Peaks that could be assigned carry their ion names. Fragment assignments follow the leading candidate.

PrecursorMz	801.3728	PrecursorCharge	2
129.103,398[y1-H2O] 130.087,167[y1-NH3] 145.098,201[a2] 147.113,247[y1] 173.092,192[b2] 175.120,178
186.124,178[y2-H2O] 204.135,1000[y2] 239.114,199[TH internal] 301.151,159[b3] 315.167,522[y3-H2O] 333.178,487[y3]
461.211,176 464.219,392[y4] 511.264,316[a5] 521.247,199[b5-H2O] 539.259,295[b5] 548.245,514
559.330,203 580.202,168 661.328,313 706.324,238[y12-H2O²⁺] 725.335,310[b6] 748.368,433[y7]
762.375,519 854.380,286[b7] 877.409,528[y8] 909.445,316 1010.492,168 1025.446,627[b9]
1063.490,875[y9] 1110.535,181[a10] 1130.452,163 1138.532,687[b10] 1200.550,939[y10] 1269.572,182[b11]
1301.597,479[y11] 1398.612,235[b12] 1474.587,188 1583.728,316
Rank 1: TAQTHWEGNLMEGK
Probability: 99%
Mods: none
Molecular formula: C68H104N20O23S
Error: +0.4 ppm
Bonds covered: 11 of 13
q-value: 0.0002
Source protein: Peroxiredoxin OsmC (osmC, A0ABY3Z6D7)
Residues whose order the peaks leave open: T1-A2, G8-N9

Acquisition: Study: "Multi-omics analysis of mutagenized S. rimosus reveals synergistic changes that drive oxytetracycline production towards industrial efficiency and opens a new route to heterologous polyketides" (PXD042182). The origin of the sample is Streptomyces rimosus subsp. rimosus. Sample details: material: cells. Enzymatic digestion was performed using trypsin. These spectra were measured on Q Exactive HF. Processing: isotope clusters collapsed and converted to charge 1; other peaks left as measured.